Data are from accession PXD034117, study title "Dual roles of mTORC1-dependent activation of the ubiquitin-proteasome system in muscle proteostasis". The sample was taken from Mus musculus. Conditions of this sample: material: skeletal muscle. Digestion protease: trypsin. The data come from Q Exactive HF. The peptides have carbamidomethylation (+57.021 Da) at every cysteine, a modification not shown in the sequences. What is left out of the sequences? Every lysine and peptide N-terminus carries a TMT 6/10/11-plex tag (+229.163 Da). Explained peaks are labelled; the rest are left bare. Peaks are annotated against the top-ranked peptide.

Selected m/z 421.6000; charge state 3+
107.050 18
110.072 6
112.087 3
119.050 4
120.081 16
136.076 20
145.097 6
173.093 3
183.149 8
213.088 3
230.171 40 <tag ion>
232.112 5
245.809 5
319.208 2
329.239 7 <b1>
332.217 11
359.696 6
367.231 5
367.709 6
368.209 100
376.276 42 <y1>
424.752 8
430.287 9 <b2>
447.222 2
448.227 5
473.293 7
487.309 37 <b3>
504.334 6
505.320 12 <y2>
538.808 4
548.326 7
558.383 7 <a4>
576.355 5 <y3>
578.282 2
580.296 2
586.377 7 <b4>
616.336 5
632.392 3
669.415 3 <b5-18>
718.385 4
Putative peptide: VTGVTAEK
Estimated probability: 90%
Alternatives: none found
Molecular formula: C50[13C]8H101N11[15N]2O17
Calculated monoisotopic mass: 1261.7647 Da
Share of listed intensity explained: 37%
Cleavages seen: 7 of 7
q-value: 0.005
Source protein: Titin (Ttn, A2ASS6)
Protein's organism: Mus musculus
Precursor neutral mass: 1261.778 Da
Stretches of unproven order: none